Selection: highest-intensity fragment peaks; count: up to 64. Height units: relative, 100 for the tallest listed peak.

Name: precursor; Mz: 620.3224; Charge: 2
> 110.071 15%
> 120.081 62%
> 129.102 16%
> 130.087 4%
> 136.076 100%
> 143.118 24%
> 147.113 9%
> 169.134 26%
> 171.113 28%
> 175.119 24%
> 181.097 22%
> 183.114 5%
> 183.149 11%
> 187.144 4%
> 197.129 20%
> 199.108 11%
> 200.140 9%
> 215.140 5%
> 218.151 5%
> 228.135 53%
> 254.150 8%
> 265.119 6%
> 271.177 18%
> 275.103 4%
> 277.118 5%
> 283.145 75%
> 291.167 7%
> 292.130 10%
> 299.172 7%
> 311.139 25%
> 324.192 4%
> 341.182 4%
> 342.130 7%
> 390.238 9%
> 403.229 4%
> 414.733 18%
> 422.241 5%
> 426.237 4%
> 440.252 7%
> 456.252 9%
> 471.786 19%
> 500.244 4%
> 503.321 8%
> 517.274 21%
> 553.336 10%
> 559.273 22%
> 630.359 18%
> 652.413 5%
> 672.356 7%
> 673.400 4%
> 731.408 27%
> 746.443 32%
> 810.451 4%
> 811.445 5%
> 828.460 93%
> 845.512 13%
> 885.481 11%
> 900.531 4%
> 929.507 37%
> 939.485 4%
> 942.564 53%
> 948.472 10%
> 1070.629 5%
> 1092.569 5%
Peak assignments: y1 175.119, y3 403.229, y4 517.274, y5 630.359, y6 731.408, y7 828.460, y7 2+ 414.733, y8 929.507, y9 1092.569, b2 311.139, y4-NH3 500.244, y7-H2O 810.451, y8-H2O 2+ 456.252, a2 283.145, TP-H2O internal 181.097, TI-CO internal 187.144, TI-H2O internal 197.129, TP internal 199.108, TI internal 215.140, YT internal 265.119, PTIN internal 426.237, Imm-F 120.081, Imm-Y 136.076
Proposed peptide: FYTPTINVER [high]
Modifications: none | Molecular formula: C57H86N14O17 | Monoisotopic mass: 1238.6295 Da | Error: +0.6 ppm | Bonds covered: 8 of 9 | Protein match: Large ribosomal subunit protein uL15/eL18 domain-containing protein (CFC21_022506, A0A9R1EBU4) | Protein positions: 68-77 | Protein's organism: Triticum aestivum | Measured neutral mass: 1238.630 Da | Stretches of unproven order: V8-E9
Looks chimeric with: GLGAPVGSVIVGSK, charge 2, m/z 620.87; its peaks: y1 147.113, b2 171.113, b3 228.135, y3 291.167, b4 299.172, y4 390.238, y5 503.321, y8 746.443, y9 845.512, y10 942.564, y12 1070.629

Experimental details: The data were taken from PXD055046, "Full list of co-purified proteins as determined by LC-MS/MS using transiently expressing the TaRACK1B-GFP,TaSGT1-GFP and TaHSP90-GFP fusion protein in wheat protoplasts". Origin (species): Triticum aestivum. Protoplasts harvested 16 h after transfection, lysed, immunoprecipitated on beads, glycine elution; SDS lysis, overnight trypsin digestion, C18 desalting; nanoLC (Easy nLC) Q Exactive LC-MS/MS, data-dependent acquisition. Protease used: trypsin. How were the ions fragmented? By HCD.